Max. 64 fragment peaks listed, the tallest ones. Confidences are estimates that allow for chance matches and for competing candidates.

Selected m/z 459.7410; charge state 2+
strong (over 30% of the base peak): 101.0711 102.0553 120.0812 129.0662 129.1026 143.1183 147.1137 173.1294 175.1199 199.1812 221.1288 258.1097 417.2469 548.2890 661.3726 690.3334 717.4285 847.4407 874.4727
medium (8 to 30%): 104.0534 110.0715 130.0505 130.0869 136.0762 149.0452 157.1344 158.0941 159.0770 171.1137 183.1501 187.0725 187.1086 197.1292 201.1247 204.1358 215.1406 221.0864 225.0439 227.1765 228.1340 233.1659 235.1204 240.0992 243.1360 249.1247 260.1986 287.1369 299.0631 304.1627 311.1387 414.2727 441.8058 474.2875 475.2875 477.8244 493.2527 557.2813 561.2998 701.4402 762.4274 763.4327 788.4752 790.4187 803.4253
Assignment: AGELMIER, 99%
Formula: C38H67N11O13S | Theoretical neutral mass: 917.4641 Da | Mass error: +3.7 ppm | Bond coverage: 7 of 7 | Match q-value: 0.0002 | Protein: ABC1 family protein YPL109C, mitochondrial (YPL109C, Q02981) | Species: Saccharomyces cerevisiae
Annotated peaks: [(101.0711, "a2"), (102.0553, "immonium E"), (104.0534, "immonium M"), (129.0662, "b2"), (158.0941, "y1-17"), (175.1199, "y1"), (240.0992, "b3-18"), (258.1097, "b3"), (287.1369, "y2-17"), (304.1627, "y2"), (417.2469, "y3"), (548.2890, "y4"), (661.3726, "y5"), (790.4187, "y6"), (847.4407, "y7")]

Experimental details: Organism of origin: Saccharomyces cerevisiae. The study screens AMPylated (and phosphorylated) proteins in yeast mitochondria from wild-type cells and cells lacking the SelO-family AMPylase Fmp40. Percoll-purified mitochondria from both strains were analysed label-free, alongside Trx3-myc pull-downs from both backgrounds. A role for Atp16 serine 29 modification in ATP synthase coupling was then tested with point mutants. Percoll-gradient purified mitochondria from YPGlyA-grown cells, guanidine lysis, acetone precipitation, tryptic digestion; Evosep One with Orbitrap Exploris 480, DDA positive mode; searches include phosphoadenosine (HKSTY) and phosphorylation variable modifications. Conditions of this sample: material: mitochondria; genotype: wild type; method: Orbitrap Exploris 480, DDA positive mode. For digestion, trypsin was used. Fragmentation type: HCD.